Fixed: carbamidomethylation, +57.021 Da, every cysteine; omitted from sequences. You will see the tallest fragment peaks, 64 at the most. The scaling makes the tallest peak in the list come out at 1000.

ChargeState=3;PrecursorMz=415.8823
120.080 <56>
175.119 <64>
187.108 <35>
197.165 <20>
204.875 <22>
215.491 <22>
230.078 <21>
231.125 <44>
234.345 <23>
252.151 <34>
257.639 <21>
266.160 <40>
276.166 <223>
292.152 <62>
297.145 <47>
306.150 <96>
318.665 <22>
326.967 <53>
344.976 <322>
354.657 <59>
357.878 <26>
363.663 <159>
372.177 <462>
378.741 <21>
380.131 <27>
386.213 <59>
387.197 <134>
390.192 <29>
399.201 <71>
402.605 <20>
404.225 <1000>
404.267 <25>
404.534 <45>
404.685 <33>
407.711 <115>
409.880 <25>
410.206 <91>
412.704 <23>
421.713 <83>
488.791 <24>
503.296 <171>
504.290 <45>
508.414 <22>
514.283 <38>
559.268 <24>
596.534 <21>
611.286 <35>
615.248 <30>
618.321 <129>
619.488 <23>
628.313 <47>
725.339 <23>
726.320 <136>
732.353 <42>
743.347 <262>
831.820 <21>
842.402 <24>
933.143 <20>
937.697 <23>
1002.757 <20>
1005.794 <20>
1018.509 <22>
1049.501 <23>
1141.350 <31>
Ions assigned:
imm(F)	120.080
y1	175.119
int(ND)	230.078
y4++	252.151
b4++	257.639
b2	266.160
y2	276.166
b5-NH3++	306.150
b6-NH3++	363.663
b6++	372.177
y3-H2O	386.213
y3-NH3	387.197
y3	404.225
p-H2O+++	409.880
p-NH3+++	410.206
b7-H2O++	412.704
b7++	421.713
y4	503.296
b4	514.283
y9++	559.268
b5-NH3	611.286
y5	618.321
b5	628.313
b6-H2O	725.339
b6-NH3	726.320
y6	732.353
b6	743.347
b7	842.402
ID: KHFTNDVQTR
P(correct): 99%
Competing matches: none in contention
Mods: none; Elemental formula: C53H84N18O17; Precursor error: -0.9 ppm; Explained intensity: 70%; Cleavages seen: 8 of 9; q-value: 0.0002; Protein's organism: Schizosaccharomyces pombe; Measured neutral mass: 1244.625 Da; Residues the ladder does not order: F3-T4

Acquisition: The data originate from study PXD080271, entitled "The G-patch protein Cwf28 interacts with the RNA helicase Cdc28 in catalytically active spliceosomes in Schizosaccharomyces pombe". The sample was obtained from Schizosaccharomyces pombe. Sample details: strain: h- cwf28-TAP::KanMX4; genotype: Cwf28 C-terminally TAP-tagged; material: tandem affinity purification eluate from cells; treatment: bait: Cwf28-TAP; medium: YE + 5S, 32 °C; extract: tandem affinity purification, tryptic digest. Proteins were subjected to digestion with trypsin. Note that the data were acquired on LTQ Orbitrap Elite with HCD fragmentation.